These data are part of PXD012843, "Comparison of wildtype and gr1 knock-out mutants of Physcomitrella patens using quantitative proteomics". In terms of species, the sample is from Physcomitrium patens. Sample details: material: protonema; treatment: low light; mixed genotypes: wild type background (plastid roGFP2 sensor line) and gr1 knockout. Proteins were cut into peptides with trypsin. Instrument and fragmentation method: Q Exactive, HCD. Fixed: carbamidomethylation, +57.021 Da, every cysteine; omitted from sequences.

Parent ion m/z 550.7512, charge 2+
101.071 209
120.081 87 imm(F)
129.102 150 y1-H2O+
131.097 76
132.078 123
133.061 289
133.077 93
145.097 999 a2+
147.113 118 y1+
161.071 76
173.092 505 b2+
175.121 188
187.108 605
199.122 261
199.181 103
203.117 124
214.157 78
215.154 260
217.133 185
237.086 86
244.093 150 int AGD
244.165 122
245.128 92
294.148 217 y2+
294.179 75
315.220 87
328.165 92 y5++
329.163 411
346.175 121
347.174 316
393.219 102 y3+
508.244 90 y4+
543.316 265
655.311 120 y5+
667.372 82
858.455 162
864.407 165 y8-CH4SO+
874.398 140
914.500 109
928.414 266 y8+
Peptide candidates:
1. TAGDTFDVM[Oxidation]K (confidence 99%)
PTMs: oxidation on M9; Formula: C46H73N11O18S; Cleavages seen: 6 of 9; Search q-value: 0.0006; Protein: Rhodanese domain-containing protein (LOC112291749, A0A2K1JG14); Protein's organism: Physcomitrium patens; Precursor neutral mass: 1099.488 Da